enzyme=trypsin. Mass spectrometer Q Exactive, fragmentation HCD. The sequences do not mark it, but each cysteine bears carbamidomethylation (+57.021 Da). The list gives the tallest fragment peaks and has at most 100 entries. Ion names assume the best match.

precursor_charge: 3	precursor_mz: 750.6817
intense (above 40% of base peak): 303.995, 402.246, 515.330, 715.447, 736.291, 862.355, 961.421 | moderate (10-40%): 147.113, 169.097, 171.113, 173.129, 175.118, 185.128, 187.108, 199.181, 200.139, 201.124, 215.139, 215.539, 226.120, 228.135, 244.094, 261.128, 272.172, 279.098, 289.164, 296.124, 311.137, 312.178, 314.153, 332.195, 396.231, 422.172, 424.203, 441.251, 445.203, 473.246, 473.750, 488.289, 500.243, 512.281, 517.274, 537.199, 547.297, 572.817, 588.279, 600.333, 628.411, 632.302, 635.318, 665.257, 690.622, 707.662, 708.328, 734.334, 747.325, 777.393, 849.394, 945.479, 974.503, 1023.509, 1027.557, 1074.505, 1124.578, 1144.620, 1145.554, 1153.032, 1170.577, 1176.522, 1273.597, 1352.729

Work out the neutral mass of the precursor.
Computed: 2249.023 Da. Method: (m/z − 1.00728) × 3.

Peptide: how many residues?
20 amino acid residues.

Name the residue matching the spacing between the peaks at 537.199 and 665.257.
Subtraction gives 128.058, which matches the residue mass of glutamine (Q) (128.059).

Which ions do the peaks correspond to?
y1+ = 147.113; y3+ = 332.195; y5+ = 517.274; y6+ = 632.302; y7+ = 747.325; y8+ = 862.355; y9+ = 961.421; y10+ = 1074.505; y11+ = 1145.554; y12+ = 1273.597; b3+ = 422.172; b4+ = 537.199; b5+ = 665.257; b6+ = 736.291; b7+ = 849.394; b10+ = 1176.522; y2-H2O+ = 200.139; y2-NH3+ = 201.124; y5-NH3+ = 500.243

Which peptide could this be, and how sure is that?
1. (-17.03)-QFYDQALQQAIVDDDANNAK (firm, 99%)